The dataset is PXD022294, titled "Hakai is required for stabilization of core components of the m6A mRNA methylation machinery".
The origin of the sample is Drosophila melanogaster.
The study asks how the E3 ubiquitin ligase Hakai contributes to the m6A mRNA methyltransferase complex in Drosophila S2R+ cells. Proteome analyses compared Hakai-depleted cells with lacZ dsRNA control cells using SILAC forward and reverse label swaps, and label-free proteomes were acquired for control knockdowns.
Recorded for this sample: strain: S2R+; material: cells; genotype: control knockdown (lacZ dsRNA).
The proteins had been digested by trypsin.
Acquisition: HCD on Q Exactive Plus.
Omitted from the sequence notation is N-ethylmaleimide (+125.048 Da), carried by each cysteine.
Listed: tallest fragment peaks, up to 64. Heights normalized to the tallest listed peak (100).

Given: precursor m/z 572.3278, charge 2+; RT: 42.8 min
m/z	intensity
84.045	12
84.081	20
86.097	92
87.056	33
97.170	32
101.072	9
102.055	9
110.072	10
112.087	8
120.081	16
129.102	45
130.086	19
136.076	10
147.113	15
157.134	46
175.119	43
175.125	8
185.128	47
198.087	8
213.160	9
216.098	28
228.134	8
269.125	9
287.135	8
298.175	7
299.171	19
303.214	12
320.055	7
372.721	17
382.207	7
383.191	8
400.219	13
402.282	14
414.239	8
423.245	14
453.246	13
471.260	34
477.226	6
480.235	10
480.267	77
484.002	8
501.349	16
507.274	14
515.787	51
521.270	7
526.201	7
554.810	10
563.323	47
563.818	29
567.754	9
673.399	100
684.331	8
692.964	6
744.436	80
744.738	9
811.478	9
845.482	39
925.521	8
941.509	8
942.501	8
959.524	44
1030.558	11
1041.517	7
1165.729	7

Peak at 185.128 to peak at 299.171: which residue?
A difference of 114.043 is observed; it matches asparagine (N), residue mass 114.043.

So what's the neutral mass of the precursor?
1142.641 Da. Working: subtract the proton mass 1.00728 from the m/z, then multiply by 2.

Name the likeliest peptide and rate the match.
LANTAGDVVKR
How sure: 0.99

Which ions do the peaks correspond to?
y1 (175.119), y2 (303.214), y3 (402.282), y4 (501.349), y6 (673.399), y7 (744.436), y7++ (372.721), y8 (845.482), y8++ (423.245), y9 (959.524), y9++ (480.267), y10 (1030.558), y10++ (515.787), b2 (185.128), b3 (299.171), b4 (400.219), b5 (471.260), y8-H2O++ (414.239), y9-H2O (941.509), y9-NH3 (942.501), y10-NH3++ (507.274), b4-H2O (382.207), b4-NH3 (383.191), b5-H2O (453.246), a2 (157.134), precursor-H2O++ (563.323), precursor-NH3++ (563.818), internal NT-H2O (198.087), internal NT (216.098), internal ANT-H2O (269.125), internal ANT (287.135), immonium K-NH3 (84.081), immonium L/I (86.097), immonium N (87.056), immonium R-NH3 (112.087)

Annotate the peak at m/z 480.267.
The peak at m/z 480.267 belongs to y9++, i.e. the last 9 residues (NTAGDVVKR), charge 2+.

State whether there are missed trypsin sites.
1 altogether: after K10.

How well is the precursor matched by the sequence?
With a calculated m/z of 572.3277, the error comes to +0.2 ppm.